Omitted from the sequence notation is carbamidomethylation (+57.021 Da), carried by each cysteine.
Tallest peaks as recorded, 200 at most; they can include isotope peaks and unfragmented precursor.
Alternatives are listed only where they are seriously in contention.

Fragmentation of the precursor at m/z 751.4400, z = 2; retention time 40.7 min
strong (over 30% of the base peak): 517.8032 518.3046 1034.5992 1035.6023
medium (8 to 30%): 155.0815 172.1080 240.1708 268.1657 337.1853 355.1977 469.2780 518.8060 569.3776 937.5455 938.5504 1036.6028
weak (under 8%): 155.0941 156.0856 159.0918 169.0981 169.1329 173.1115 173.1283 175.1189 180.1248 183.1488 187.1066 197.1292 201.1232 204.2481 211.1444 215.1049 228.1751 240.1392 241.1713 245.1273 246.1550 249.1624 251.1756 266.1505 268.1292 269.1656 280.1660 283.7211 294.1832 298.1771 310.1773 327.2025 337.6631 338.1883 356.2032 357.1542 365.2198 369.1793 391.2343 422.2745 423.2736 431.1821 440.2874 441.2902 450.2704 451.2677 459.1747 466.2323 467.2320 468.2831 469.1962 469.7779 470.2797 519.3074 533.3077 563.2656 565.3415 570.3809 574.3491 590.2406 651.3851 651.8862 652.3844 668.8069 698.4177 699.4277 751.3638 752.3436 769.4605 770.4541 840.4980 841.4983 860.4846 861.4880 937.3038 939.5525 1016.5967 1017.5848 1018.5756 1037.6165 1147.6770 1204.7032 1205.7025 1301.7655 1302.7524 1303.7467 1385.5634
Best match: SLPGLPPAAEPLLAR
Confidence: 99%
PTMs: none | Monoisotopic mass: 1500.8664 Da | Precursor error: -0.6 ppm | Bond coverage: 11 of 14 | Residues whose order the peaks leave open: S1-L2, P11-L13
Labelled peaks: y1 at 175.1189, y2 at 246.1550, y5 at 569.3776, y6 at 698.4177, y7 at 769.4605, y8 at 840.4980, y9 at 937.5455, y9++ at 469.2780, y10 at 1034.5992, y10++ at 517.8032, y11 at 1147.6770, y11++ at 574.3491, y12 at 1204.7032, y13 at 1301.7655, y13++ at 651.3851, b2 at 201.1232, b3 at 298.1771, b4 at 355.1977, b5 at 468.2831, b6 at 565.3415, y10-H2O at 1016.5967, y10-NH3 at 1017.5848, b3-H2O at 280.1660, b4-H2O at 337.1853, b5-H2O at 450.2704, a2 at 173.1283, a4 at 327.2025, a5 at 440.2874, int PG at 155.0815, int PA at 169.0981, int LP-CO at 183.1488, int LP at 211.1444, int PPA at 266.1505, int LPG at 268.1657, int PGLP at 365.2198, int PAAE at 369.1793, int PPAAE at 466.2323, int PGLPPA at 533.3077, int PG M+1 at 156.0856, b4-H2O M+1 at 338.1883, b4 M+1 at 356.2032, a5 M+1 at 441.2902, int PPAAE M+1 at 467.2320, y9++ M+1 at 469.7779, y9++ M+2 at 470.2797, y10++ M+1 at 518.3046, y10++ M+2 at 518.8060, y10++ M+3 at 519.3074, y5 M+1 at 570.3809, y13++ M+1 at 651.8862, y13++ M+2 at 652.3844, y6 M+1 at 699.4277, y8 M+1 at 841.4983, y9 M+1 at 938.5504, y9 M+2 at 939.5525, y10 M+1 at 1035.6023, y10 M+2 at 1036.6028, y12 M+1 at 1205.7025

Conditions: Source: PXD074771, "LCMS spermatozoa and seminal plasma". Material from Equus caballus was analysed. The sample: material: seminal plasma. Enzymatic digestion was performed using trypsin. These are HCD spectra acquired on Q Exactive HF.